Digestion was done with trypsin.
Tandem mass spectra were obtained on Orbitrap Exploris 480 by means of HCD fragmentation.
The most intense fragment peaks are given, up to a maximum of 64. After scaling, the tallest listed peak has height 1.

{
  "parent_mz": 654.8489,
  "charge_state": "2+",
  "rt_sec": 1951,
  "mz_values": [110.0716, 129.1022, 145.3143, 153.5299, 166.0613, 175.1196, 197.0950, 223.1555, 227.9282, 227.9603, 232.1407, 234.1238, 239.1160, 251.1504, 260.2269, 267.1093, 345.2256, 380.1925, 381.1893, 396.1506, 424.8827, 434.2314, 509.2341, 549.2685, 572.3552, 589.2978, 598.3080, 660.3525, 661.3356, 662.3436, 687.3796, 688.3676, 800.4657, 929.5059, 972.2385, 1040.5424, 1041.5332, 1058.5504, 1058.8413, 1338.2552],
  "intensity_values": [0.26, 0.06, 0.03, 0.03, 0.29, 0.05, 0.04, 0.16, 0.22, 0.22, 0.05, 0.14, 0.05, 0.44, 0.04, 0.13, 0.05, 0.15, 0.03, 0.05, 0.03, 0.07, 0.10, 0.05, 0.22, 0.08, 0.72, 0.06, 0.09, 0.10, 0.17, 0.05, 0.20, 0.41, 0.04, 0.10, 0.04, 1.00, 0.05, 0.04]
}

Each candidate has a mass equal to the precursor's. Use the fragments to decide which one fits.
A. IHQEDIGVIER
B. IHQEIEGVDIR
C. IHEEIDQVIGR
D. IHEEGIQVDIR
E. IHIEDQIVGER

C, which is IHEEIDQVIGR. Matched b and y ions by option: 4 for A, 5 for B, 12 for C, 8 for D and 4 for E.

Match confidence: 99%
Peak annotations: immonium H = 110.0716 | y1 = 175.1196 | a2 = 223.1555 | y2 = 232.1407 | HE-28 internal = 239.1160 | b2 = 251.1504 | HE internal = 267.1093 | y3 = 345.2256 | b3 = 380.1925 | HEE internal = 396.1506 | b4 = 509.2341 | y5 = 572.3552 | y10-18(2+) = 589.2978 | y10(2+) = 598.3080 | y6 = 687.3796 | y7 = 800.4657 | y8 = 929.5059 | y9-18 = 1040.5424 | y9 = 1058.5504